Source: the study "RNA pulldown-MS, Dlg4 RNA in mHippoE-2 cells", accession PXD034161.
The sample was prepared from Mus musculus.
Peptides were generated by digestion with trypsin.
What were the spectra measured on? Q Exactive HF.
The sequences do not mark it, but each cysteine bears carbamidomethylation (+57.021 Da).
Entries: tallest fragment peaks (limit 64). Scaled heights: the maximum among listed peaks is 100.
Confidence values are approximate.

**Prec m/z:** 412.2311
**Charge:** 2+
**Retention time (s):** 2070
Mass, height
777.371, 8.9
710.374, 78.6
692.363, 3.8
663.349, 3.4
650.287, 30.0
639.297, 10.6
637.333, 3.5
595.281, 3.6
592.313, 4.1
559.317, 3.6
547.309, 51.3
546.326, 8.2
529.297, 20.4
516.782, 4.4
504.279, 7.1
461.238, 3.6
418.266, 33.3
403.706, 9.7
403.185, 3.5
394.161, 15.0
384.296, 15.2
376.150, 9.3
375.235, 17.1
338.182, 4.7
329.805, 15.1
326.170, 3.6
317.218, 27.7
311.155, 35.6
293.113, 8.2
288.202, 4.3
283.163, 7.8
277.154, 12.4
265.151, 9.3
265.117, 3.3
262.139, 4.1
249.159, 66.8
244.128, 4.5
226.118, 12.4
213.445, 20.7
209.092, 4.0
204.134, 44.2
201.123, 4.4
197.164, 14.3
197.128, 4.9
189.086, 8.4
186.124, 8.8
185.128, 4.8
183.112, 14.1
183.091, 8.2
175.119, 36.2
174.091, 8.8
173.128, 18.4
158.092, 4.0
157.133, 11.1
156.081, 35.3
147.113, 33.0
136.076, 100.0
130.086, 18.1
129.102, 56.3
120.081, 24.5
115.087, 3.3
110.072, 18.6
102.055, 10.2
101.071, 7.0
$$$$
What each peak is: imm E = 102.06; y1-18 = 129.10; y1-17 = 130.09; imm Y = 136.08; y1 = 147.11; y2-18 = 186.12; y4-17^2 = 201.12; y2 = 204.13; a2 = 249.16; int. YE-28 = 265.12; y5-18^2 = 265.15; b2 = 277.15; int. YE = 293.11; y3 = 317.22; int. YET-18 = 376.15; int. YET = 394.16; y4 = 418.27; y5-18 = 529.30; y5 = 547.31; y6-18 = 692.36; y6 = 710.37
Proposed sequence: IYETLGK - 99%
Modified residues: none | Calculated monoisotopic mass: 822.4487 Da | Intensity explained: 56% | Cleavages seen: 6 of 6 | Protein match: Unconventional myosin-VIIa (Myo7a, P97479) | Residues: 1074-1080 | Protein's organism: Mus musculus | Measured neutral mass: 822.448 Da | Order taken from the database: none